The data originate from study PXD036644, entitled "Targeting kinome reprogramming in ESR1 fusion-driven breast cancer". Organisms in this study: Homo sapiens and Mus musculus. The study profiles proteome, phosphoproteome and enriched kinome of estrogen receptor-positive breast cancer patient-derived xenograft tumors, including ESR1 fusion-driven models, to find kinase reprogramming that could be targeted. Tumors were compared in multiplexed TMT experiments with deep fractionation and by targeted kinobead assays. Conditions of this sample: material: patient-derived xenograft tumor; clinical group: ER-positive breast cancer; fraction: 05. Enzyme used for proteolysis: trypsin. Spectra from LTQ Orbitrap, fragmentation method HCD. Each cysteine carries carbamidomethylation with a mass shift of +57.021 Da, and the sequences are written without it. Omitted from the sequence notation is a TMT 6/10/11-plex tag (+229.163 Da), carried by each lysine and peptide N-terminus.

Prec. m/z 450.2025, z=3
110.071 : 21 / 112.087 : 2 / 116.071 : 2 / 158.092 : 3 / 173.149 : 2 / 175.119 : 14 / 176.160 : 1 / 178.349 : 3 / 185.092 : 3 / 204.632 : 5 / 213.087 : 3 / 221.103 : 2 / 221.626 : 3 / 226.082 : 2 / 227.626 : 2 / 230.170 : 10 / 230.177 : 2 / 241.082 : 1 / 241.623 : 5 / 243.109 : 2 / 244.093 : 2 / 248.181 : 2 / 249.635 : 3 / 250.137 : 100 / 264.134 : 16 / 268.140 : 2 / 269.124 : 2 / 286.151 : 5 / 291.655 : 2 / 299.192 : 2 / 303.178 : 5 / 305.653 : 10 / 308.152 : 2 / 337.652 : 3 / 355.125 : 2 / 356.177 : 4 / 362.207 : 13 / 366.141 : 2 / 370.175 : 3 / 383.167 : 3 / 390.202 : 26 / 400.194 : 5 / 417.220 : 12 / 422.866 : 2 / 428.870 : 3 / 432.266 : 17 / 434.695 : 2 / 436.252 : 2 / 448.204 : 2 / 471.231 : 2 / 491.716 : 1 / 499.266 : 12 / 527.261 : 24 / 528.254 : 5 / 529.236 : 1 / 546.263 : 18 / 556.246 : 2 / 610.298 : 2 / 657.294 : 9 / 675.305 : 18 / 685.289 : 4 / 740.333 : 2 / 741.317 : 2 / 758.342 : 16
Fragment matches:
y1 175.119
y2 303.178
y3 417.220
y4 546.263
y5 675.305
b1 390.202
b2 527.261
b2²⁺ 264.134
b3²⁺ 337.652
y1-NH3 158.092
y2-NH3 286.151
y3-NH3 400.194
y4-H2O 528.254
y4-NH3 529.236
y5-H2O 657.294
y6-CH4SO 758.342
b3-CH4SO 610.298
a1 362.207
a2 499.266
precursor-CH4SO³⁺ 428.870
internal-EN-H2O 226.082
internal-NQ 243.109
internal-EN 244.093
imm(H) 110.071
imm(R-NH3) 112.087
cleaved tag 230.170
Call: CHM[Oxidation]EENQR
P(correct): 0.99
Modified residues: oxidation on M3
Error: -0.4 ppm
Explained intensity: 54%
Bond coverage: 7 of 7
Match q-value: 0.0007
Measured neutral mass: 1347.586 Da